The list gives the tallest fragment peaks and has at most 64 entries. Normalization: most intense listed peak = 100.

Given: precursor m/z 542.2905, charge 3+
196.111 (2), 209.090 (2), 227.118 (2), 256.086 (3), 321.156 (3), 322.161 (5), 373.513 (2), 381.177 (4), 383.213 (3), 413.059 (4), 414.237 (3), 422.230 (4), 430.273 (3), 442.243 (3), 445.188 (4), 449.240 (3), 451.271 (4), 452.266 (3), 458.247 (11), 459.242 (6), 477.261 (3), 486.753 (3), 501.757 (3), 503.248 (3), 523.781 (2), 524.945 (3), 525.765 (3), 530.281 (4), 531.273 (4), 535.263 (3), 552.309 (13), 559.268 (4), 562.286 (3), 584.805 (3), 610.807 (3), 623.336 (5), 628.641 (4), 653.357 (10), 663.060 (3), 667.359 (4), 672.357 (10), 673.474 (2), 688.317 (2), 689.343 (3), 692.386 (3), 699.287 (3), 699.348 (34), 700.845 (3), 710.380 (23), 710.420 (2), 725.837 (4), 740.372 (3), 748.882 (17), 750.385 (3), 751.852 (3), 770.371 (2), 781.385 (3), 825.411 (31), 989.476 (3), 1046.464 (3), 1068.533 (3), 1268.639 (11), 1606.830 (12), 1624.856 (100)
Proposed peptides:
* KVTQGASLM[Oxidation]AVSAFAK: 0.70
Fragment assignments:
477.261: y9^2
584.805: y12^2
699.348: y14^2
748.882: y15^2
672.357: b7
740.372: y15-NH3^2
1624.856: p

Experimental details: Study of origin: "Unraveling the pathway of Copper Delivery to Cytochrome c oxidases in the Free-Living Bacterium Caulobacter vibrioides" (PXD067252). Source species: Caulobacter vibrioides NA1000. Sample details: strain: NA1000; material: whole cells. Proteolytic enzyme: trypsin. Analysis was carried out on timsTOF Pro.